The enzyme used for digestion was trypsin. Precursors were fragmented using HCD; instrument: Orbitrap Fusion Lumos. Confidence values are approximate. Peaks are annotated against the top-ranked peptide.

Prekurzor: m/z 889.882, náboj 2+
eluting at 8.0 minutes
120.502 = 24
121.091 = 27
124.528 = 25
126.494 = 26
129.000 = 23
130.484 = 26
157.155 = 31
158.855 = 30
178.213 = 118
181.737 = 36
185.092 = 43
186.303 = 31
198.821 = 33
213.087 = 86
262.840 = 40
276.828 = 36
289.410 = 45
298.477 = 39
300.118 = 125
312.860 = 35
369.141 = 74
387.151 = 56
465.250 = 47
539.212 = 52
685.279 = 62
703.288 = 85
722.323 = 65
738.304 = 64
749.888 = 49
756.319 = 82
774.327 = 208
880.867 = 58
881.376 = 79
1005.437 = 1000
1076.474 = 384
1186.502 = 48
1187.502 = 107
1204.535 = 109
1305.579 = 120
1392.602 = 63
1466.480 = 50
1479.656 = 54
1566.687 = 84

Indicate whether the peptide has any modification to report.
None to report.

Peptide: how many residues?
17 residues in total.

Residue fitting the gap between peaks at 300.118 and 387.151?
Here the gap is 87.033, a match for serine (S) with its residue mass of 87.032.

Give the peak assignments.
185.092: a2
213.087: b2
300.118: b3
369.141: b4-H2O
387.151: b4
685.279: b7-H2O
703.288: b7
722.323: y6
756.319: b8-H2O
774.327: b8
880.867: precursor-H2O++
881.376: precursor-NH3++
1005.437: y9
1076.474: y10
1187.502: y11-NH3
1204.535: y11
1305.579: y12
1392.602: y13
1479.656: y14
1566.687: y15

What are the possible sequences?
PDSSSTQAPGEESETEK
Confidence: 0.99

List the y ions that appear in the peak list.
y6, y9, y10, y11, y12, y13, y14 and y15.

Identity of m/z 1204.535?
m/z 1204.535 is y11: the last 11 residues (QAPGEESETEK), charge 1+.

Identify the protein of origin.
Nucleolar RNA helicase 2 (Ddx21, Q3B8Q1, Rattus norvegicus), residues 157 to 173; number of other genes with the same peptide: 1.